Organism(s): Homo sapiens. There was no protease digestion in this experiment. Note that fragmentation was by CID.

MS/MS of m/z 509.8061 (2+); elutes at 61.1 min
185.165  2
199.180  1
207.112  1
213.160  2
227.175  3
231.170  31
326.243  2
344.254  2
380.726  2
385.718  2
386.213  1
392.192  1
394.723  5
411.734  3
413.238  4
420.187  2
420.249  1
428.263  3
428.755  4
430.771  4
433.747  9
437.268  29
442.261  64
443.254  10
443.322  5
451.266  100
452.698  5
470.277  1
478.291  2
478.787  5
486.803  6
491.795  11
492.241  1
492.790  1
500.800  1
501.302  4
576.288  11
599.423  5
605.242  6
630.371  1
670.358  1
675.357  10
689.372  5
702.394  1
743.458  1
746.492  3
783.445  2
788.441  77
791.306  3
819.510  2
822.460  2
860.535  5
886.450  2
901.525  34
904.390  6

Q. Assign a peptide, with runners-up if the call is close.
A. GTNFRVLLV (confidence 0.99)

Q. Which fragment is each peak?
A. LL-CO internal (199.180), y2-H2O (213.160), LL internal (227.175), y2 (231.170), y3-H2O (326.243), y3 (344.254), b7-H2O^2 (385.718), b7-NH3^2 (386.213), a4 (392.192), b7^2 (394.723), b4 (420.187), y7^2 (430.771), b8-H2O^2 (442.261), y4 (443.322), b8^2 (451.266), p-H2O^2 (500.800), b5 (576.288), y5 (599.423), b6 (675.357), y6 (746.492), b7 (788.441), y7 (860.535), b8 (901.525)

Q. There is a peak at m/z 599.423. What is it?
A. You are looking at y5 at m/z 599.423, which corresponds to the last 5 residues (RVLLV), charge 1+.

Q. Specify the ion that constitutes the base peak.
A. Assignment for m/z 451.266: b8^2, i.e. the first 8 residues (GTNFRVLL), charge 2+.

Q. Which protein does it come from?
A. Hexokinase-3 (HK3, P52790), residues 545 to 553; it is shared, with other genes numbering 3.

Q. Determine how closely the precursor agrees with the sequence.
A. The m/z calculates to 509.8058, so the error is +0.5 ppm.